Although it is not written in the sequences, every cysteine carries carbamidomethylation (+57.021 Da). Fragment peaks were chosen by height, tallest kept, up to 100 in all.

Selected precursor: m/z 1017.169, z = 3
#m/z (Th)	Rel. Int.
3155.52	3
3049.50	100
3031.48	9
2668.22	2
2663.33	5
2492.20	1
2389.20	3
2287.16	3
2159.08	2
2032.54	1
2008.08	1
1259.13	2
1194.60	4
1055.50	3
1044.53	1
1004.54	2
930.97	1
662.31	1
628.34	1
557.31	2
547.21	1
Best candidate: TDGIFQTQAEVDAHPSQVALGANAAPGDIR, low, 60%
Observed mass: 3048.485 Da
Marked peaks: 557.31 -> y5, 628.34 -> y6, 662.31 -> b6, 1044.53 -> y21²⁺, 1194.60 -> y24²⁺, 2159.08 -> y22, 2287.16 -> y23, 2663.33 -> y26, 3049.50 -> parent

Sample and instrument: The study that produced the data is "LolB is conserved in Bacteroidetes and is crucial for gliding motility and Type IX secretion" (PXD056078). This one is from Flavobacterium johnsoniae. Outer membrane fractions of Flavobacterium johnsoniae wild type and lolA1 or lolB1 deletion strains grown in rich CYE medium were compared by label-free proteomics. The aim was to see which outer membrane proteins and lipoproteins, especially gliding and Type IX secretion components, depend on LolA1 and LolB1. Proteolytic enzyme: trypsin. MS used: timsTOF Pro.